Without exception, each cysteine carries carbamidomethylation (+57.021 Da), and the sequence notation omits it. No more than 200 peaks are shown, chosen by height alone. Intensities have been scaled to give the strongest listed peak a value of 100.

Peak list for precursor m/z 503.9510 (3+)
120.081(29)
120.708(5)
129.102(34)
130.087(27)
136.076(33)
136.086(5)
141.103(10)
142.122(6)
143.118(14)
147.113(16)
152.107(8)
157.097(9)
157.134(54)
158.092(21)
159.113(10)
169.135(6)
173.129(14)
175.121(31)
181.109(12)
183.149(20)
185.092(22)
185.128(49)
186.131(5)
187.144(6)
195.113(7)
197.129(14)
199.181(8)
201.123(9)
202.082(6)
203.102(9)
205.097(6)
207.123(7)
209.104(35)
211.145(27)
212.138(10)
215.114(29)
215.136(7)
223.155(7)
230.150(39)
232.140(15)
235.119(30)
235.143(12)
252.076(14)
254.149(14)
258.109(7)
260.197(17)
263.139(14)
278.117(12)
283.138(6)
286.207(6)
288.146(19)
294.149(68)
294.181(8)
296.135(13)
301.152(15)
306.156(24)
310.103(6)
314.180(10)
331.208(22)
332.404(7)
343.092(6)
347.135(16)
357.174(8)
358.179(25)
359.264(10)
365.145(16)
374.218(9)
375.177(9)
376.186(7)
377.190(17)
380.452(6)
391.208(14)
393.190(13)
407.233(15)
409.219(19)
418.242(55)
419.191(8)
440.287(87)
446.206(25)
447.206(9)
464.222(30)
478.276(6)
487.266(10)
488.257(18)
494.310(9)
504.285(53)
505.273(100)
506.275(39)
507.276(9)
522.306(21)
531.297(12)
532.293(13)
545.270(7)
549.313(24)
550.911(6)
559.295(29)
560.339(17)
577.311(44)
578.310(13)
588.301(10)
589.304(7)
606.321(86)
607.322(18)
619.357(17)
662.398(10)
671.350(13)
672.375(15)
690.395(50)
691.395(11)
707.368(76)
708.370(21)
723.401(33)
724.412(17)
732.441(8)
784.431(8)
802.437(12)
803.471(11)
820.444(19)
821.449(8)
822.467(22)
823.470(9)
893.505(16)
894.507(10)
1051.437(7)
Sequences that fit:
* APHASLILTTSSVGR	almost certain, 99%
Calculated monoisotopic mass: 1508.8311 Da; Mass error: +0.1 ppm; Share of listed intensity explained: 37%; Cleavages seen: 11 of 14; Protein match: Short chain dehydrogenase (PMI1337, B4EW28); Organism: Proteus mirabilis; Measured neutral mass: 1508.831 Da; Order not fixed by the main ion series: A1-H3, T10-S11
Ions assigned:
y1	175.12
y2	232.14
y3	331.21
y4	418.24
y6	606.32
y7	707.37
y8	820.44
b3	306.16
b4	377.19
b5	464.22
b6	577.31
b7	690.40
b8	803.47
y1-NH3	158.09
y2-NH3	215.11
y3-NH3	314.18
y5-H2O	487.27
y6-H2O	588.30
y8-H2O	802.44
b3-H2O	288.15
b6-H2O	559.30
b7-H2O	672.38
a2	141.10
a6	549.31
a7	662.40
int HAS	296.14
int PHAS	393.19
int HASL	409.22
int PHASL	506.28
int PHASLI	619.36
int PHASL isotope	507.28
b6 isotope	578.31
y6-H2O isotope	589.30
y6 isotope	607.32
b7 isotope	691.40
y7 isotope	708.37
y8 isotope	821.45
Probably mixed in: IAVYNSVIK (2+), giving y1 147.11, b2 185.13, y2 260.20, y3 359.26, y5 560.34, y6 723.40, y7 822.47, y8 893.51

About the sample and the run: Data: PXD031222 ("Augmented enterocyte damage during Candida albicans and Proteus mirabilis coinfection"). The study's record names Candida albicans and Proteus mirabilis HI4320. The sample: strain: HI4320; medium: KBM cell culture medium; treatment: none (unconditioned medium); time: 5 h. Digestion: trypsin. Analysis was carried out on Q Exactive HF.